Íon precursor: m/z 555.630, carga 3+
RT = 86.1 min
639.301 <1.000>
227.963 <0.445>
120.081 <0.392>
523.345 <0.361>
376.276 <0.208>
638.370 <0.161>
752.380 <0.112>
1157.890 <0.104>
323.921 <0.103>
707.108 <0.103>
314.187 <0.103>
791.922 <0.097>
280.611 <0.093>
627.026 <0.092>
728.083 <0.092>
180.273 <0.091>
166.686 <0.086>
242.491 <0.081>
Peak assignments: b3 at 639.301 | F immonium at 120.081 | y2 at 523.345 | y1 at 376.276 | y3 at 638.370 | b4 at 752.380
Leading candidate: (+229.16)-YMDIQFDFK(+229.16) (very high, 99%)
Modified residues: a TMT 6/10/11-plex tag on the N-terminus and a TMT 6/10/11-plex tag on K9 | Chemical formula: C73[13C]8H119N13[15N]2O20S | Intensity explained: 60% | Backbone bonds with an ion: 5 of 8 | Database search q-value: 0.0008 | Neutral mass: 1663.868 Da | Stretches of unproven order: Y1-D3, Q5-F6

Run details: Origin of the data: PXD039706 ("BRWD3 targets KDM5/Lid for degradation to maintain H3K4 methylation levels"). The material is from Drosophila melanogaster. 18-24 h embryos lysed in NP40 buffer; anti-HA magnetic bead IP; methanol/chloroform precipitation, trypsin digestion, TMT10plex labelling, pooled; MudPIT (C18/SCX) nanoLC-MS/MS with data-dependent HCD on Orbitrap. The sample: material: embryos; time: 18-24 h after egg laying; extract: anti-HA immunoprecipitation; mixed conditions: BRWD3-HA IP and Oregon-R control IP, 3 replicates each. Peptides were produced with trypsin as the protease. Data were collected with HCD fragmentation on Orbitrap Fusion.